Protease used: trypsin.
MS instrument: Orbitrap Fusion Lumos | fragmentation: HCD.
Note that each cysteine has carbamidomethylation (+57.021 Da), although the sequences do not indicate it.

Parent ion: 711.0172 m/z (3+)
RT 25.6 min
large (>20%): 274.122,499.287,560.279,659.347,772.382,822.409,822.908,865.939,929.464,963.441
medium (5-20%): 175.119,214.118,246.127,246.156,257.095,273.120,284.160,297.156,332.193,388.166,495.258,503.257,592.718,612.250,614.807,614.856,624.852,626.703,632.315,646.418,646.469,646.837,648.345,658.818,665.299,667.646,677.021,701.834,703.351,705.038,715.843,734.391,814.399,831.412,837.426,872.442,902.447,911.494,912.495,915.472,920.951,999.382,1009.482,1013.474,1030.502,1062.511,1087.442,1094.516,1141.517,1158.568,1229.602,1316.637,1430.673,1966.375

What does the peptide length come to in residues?
A total of 19 residues.

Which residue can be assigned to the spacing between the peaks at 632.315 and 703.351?
Peak-to-peak difference 71.036; matches alanine (A), residue mass 71.037.

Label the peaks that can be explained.
332.193 y3 +QGK, 495.258 y4 +Y, 632.315 y5 +H, 703.351 y6 +A, 831.412 y7 +Q, 1030.502 y9 +QA, 1158.568 y10 +Q, 1316.637 y12 +SA, 658.818 y12(2+), 1430.673 y13 +N, 715.843 y13(2+), 772.382 y14(2+) +L, 822.908 y15(2+) +T, 872.442 y16(2+) +V, 929.464 y17(2+) +N, 1009.482 y18(2+) +C, 274.122 b2 +LC, 388.166 b3 +N, 902.447 b8, 1229.602 b11 +AQQ, 1013.474 y9-17, 920.951 y17-17(2+), 246.127 a2, 214.118 NV internal, 273.120 NSA internal

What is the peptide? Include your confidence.
LCNVTLNSAQQAQAHYQGK
Chance of being right: 99%
Alternatives: none found

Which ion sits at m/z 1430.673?
Ion y13 is the peak at m/z 1430.673: the last 13 residues (NSAQQAQAHYQGK), charge 1+.